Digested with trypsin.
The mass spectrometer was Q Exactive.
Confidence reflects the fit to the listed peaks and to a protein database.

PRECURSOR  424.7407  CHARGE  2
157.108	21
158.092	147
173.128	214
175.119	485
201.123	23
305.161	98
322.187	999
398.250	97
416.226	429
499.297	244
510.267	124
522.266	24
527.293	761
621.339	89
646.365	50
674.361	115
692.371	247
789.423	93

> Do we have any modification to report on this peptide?
No reportable modification.

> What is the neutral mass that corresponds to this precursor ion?
Applying (m/z − 1.00728) × 2 yields 847.467 Da.

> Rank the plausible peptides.
RAVAEFR
Est. probability: 99%

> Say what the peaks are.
{"y1": 175.119, "y2": 322.187, "y4": 522.266, "y5": 621.339, "y6": 692.371, "b4": 398.250, "b5": 527.293, "b6": 674.361, "y1-H2O": 157.108, "y1-NH3": 158.092, "y2-NH3": 305.161, "b5-NH3": 510.267, "a5": 499.297, "a6": 646.365, "p-NH3^2+": 416.226}

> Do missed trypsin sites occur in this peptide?
1, after R1.

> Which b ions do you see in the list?
b4, b5 and b6.

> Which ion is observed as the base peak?
Assignment for m/z 322.187: y2, i.e. the last 2 residues (FR), charge 1+.

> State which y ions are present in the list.
y1, y2, y4, y5 and y6.